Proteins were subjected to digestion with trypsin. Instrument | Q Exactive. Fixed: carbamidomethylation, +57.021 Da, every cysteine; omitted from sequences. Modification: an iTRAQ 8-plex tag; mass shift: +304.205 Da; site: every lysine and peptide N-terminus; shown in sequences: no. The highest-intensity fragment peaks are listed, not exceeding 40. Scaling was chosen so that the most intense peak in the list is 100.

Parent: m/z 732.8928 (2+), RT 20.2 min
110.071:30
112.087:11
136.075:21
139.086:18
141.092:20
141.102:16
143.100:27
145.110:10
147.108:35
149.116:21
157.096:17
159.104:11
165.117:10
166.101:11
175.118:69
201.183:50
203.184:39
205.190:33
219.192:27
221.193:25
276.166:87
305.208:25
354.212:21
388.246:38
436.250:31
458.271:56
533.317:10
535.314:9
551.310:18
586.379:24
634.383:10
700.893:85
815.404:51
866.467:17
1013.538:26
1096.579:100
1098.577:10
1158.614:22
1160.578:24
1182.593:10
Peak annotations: 175.118 y1+, 458.271 y4+, 815.404 y7+, 1013.538 y9+, 551.310 b2+, 354.212 y3-NH3+, 700.893 parent-CH4SO++, 112.087 Imm-R-NH3, 305.208 whole tag
Top hit: M[Oxidation]VVPMESPVR 0.95; or MVVPM[Oxidation]ESPVR 0.05
Same sequence; the site is what is uncertain.
Modifications: oxidation on M1
Formula: C56[13C]7H109N16[15N]O18S2
Mass error: -5.0 ppm
Share of listed intensity explained: 31%
Residues the ladder does not order: P4-E6, S7-V9